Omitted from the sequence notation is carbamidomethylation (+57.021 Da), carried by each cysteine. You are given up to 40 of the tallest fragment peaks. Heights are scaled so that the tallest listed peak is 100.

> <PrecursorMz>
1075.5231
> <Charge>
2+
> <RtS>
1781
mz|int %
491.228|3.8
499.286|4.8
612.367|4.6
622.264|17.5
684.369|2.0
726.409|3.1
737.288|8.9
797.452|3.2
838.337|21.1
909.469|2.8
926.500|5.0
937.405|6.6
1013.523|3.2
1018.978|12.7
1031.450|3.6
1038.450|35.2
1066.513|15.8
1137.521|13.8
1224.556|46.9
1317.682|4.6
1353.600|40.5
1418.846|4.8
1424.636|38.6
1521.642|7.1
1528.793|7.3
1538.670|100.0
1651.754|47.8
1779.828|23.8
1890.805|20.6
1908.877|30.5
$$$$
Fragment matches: 491.228 y5+, 622.264 y6+, 737.288 y7+, 838.337 y8+, 937.405 y9+, 1038.450 y10+, 1137.521 y11+, 1224.556 y12+, 1353.600 y13+, 1424.636 y14+, 1538.670 y15+, 1651.754 y16+, 1779.828 y17+, 1908.877 y18+, 1018.978 y19++, 499.286 b4+, 612.367 b5+, 726.409 b6+, 797.452 b7+, 926.500 b8+, 1013.523 b9+, 1528.793 b14+, 1521.642 y15-NH3+, 909.469 b8-NH3+, 1066.513 precursor-H2O++
Likeliest peptide: IKEQLNAESVTVTDMSGDGR
Probability correct: 0.99
Modified residues: none
Elemental formula: C87H148N26O35S
Calculated mass: 2149.0321 Da
Error: -0.2 ppm
From protein: Protein BOLA4, chloroplastic/mitochondrial (BOLA4, Q9LF68)
Location: 109-128
Species: Arabidopsis thaliana
Order not fixed by the main ion series: S16-R20

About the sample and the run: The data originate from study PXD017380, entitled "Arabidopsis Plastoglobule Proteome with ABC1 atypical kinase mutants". Sample origin: Arabidopsis thaliana. Sample details: strain: Col-0; time: 2.5 weeks growth; medium: soil, 16 hour photoperiod. Proteolysis was carried out with trypsin. Run on Q Exactive.